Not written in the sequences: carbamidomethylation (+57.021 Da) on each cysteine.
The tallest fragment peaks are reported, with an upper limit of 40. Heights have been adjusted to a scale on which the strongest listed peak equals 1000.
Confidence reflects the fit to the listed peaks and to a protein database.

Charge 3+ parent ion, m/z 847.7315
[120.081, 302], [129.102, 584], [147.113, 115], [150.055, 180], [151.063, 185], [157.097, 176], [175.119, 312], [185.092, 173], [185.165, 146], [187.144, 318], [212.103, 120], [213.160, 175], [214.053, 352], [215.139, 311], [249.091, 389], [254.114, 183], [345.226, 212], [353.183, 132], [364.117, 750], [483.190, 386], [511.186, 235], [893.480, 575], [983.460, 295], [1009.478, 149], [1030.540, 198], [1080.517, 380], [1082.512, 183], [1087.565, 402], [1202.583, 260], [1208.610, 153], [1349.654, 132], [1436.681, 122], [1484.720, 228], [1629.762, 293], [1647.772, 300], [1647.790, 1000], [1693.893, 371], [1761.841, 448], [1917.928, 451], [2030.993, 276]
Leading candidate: TM[+15.9949]DFLGVNPNSFDGHGNYTIGLR (almost certain)
Modified residues: oxidation on M2; Calculated mass: 2540.1754 Da; Error: -1.1 ppm; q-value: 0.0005; Protein's organism: Brachypodium distachyon; Observed mass: 2540.173 Da; Residues whose order the peaks leave open: T1-M2, G6-V7, P9-N10, G16-I20, G21-L22
Ions assigned: immonium F (120.081), GV-CO internal (129.102), GV internal (157.097), y1 (175.119), b2-CH4SO (185.092), TI-CO internal (187.144), NP internal (212.103), TI internal (215.139), b2 (249.091), y3 (345.226), b3 (364.117), a4 (483.190), b4 (511.186), y8 (893.480), y9 (1030.540), y20-H2O++ (1080.517), y10 (1087.565), y11 (1202.583), y12 (1349.654), y13 (1436.681), y15-H2O (1629.762), y15 (1647.790), y16 (1761.841), y18 (1917.928), y19 (2030.993)

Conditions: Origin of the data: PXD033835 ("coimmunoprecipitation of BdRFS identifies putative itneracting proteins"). The sample is from Brachypodium distachyon. Conditions of this sample: material: leaf; health: healthy; extract: co-immunoprecipitation eluate, in-gel trypsin digest. Proteins were digested with trypsin. Analysis was carried out on Q Exactive HF. Multiply charged fragments may be listed at their singly charged m/z, since the data were charge-deconvoluted.